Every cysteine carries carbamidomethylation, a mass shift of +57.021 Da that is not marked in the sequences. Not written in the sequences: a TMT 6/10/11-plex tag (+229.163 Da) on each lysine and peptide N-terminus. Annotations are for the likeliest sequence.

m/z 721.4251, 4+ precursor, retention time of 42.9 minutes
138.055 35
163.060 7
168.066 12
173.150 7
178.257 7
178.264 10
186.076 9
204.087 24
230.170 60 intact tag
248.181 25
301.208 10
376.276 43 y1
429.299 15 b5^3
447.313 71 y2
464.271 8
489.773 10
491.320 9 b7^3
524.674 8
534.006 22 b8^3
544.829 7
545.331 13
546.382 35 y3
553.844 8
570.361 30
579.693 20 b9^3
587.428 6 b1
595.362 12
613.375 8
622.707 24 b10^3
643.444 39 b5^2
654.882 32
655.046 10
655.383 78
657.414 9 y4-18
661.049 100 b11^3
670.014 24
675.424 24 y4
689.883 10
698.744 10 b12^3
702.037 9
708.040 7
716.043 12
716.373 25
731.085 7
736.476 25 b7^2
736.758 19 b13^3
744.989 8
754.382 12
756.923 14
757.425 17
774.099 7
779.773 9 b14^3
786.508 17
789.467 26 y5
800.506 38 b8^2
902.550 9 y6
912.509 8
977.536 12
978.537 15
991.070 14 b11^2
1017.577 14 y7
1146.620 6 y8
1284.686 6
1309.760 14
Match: KIIKDGEQHEDLNEVAK, probability 99%
Chemical formula: C116[13C]16H220N28[15N]4O38
Mass error: +1.0 ppm
Explained intensity: 52%
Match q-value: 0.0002

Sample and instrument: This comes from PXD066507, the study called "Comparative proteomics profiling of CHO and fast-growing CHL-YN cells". Species: Cricetulus griseus. Recorded for this sample: tmt channels: CHO-K1-IgG cells, CHL-YN-IgG cells, lung tissue (triplicates); fraction: 12. Protease used: trypsin. Fragmentation was carried out by HCD, with Orbitrap Fusion Lumos as the instrument.